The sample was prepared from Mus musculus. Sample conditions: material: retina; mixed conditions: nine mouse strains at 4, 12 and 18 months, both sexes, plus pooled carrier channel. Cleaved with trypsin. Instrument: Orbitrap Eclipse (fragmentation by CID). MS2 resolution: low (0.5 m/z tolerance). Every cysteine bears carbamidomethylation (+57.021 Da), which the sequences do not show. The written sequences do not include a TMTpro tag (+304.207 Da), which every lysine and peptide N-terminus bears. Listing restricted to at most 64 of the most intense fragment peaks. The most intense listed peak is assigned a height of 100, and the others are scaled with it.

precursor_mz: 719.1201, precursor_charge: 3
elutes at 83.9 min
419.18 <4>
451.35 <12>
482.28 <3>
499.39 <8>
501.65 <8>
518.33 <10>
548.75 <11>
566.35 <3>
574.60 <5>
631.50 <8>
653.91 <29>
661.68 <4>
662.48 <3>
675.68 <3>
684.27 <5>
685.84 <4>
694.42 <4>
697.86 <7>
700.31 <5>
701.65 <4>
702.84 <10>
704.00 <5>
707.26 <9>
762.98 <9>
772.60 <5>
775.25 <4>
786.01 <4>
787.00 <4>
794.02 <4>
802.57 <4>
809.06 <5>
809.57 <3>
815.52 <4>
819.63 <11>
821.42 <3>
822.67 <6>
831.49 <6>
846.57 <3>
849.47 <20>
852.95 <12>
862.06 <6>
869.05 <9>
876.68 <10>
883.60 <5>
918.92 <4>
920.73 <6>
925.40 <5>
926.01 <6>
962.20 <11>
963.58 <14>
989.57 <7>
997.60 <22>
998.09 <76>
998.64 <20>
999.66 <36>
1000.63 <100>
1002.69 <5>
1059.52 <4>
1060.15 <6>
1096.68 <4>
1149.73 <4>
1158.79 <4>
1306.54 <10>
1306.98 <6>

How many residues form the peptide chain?
Peptide length = 11 residues.

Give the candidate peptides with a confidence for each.
NVLSMPIVNKK (99%)

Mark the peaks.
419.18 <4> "b1"
451.35 <12> "y1"
482.28 <3> "?"
499.39 <8> "?"
501.65 <8> "?"
518.33 <10> "b2"
548.75 <11> "y4^2"
566.35 <3> "?"
574.60 <5> "?"
631.50 <8> "b3"
653.91 <29> "y6^2"
661.68 <4> "?"
662.48 <3> "?"
675.68 <3> "?"
684.27 <5> "?"
685.84 <4> "?"
694.42 <4> "?"
697.86 <7> "?"
700.31 <5> "?"
701.65 <4> "?"
702.84 <10> "?"
704.00 <5> "?"
707.26 <9> "?"
762.98 <9> "y8^2"
772.60 <5> "?"
775.25 <4> "?"
786.01 <4> "?"
787.00 <4> "?"
794.02 <4> "?"
802.57 <4> "?"
809.06 <5> "?"
809.57 <3> "?"
815.52 <4> "?"
819.63 <11> "y9^2"
821.42 <3> "?"
822.67 <6> "?"
831.49 <6> "b5-H2O"
846.57 <3> "?"
849.47 <20> "b5"
852.95 <12> "b10^2"
862.06 <6> "?"
869.05 <9> "y10^2"
876.68 <10> "?"
883.60 <5> "y2"
918.92 <4> "?"
920.73 <6> "?"
925.40 <5> "?"
926.01 <6> "?"
962.20 <11> "?"
963.58 <14> "?"
989.57 <7> "?"
997.60 <22> "?"
998.09 <76> "y3"
998.64 <20> "?"
999.66 <36> "?"
1000.63 <100> "?"
1002.69 <5> "?"
1059.52 <4> "b7"
1060.15 <6> "?"
1096.68 <4> "y4"
1149.73 <4> "?"
1158.79 <4> "b8"
1306.54 <10> "?"
1306.98 <6> "y6"

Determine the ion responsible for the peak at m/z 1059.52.
You are looking at b7 at m/z 1059.52, which corresponds to the first 7 residues (NVLSMPI), charge 1+.

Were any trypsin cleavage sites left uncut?
Total missed: 1 (after K10).